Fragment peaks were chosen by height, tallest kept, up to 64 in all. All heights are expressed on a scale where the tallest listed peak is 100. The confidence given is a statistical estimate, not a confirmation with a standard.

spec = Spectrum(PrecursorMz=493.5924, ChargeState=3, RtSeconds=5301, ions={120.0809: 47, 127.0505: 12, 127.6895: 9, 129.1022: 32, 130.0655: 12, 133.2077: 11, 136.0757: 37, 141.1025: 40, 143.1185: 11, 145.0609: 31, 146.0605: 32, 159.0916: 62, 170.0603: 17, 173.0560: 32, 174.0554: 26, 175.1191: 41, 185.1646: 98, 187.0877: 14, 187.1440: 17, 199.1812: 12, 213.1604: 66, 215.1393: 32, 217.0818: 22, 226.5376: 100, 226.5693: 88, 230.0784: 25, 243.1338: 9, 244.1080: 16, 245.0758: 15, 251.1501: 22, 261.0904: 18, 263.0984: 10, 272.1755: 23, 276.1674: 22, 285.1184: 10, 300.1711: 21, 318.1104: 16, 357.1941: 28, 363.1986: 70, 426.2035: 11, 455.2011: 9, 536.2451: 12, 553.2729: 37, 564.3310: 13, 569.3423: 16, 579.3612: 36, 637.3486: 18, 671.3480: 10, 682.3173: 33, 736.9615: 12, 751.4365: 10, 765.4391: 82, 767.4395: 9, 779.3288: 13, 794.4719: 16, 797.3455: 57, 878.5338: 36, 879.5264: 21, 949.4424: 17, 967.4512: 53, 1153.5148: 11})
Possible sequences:
1. VIIWGIDEW(+3.99)STR, 90%
Mods: oxidation to kynurenine on W9
Bonds covered: 9 of 11
Measured neutral mass: 1477.755 Da
Order not shown by the fragments: V1-I2, I3-W4
Matched peaks: 185.1646 a2 | 363.1986 y3 | 213.1604 b2 | 159.0916 Imm-W | 797.3455 y6 | 967.4512 y8 | 175.1191 y1 | 553.2729 y4 | 682.3173 y5 | 357.1941 internal IWG | 276.1674 y2 | 949.4424 y8-H2O | 569.3423 b5 | 779.3288 y6-H2O | 536.2451 y4-NH3

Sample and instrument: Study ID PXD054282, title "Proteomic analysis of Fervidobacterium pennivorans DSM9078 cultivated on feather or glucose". The sample originates from Fervidobacterium pennivorans DSM 9078. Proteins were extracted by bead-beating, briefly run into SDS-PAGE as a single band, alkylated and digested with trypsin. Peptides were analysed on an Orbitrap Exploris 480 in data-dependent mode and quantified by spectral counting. Conditions of this sample: strain: DSM 9078; genome: CP003260. Proteins were proteolysed with trypsin. Spectra from Orbitrap Exploris 480.